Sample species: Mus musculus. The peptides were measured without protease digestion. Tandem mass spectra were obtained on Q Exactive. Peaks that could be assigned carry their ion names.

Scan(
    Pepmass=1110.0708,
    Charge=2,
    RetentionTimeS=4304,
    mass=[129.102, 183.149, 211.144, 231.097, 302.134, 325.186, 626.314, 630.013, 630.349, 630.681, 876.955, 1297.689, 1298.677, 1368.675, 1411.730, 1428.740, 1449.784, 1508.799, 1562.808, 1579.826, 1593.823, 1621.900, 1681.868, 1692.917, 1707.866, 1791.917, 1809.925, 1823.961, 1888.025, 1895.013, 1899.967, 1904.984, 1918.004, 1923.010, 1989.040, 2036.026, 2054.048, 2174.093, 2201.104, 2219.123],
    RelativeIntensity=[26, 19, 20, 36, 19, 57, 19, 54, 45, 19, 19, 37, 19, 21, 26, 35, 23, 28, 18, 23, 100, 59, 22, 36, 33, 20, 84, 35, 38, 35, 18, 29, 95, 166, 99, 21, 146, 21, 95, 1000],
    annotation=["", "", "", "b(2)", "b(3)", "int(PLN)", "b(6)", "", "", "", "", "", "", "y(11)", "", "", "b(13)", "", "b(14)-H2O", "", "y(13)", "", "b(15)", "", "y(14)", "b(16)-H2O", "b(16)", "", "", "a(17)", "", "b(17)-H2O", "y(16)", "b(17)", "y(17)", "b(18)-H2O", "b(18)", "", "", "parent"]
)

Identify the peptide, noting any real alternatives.
TEAPLNPKANREKMTQIMF
Confidence: 99%

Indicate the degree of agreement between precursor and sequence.
With a calculated m/z of 1110.0692, the error comes to +1.4 ppm.

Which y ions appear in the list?
y11, y13, y14, y16 and y17.

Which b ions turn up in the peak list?
b2, b3, b6, b13, b15, b16, b17 and b18.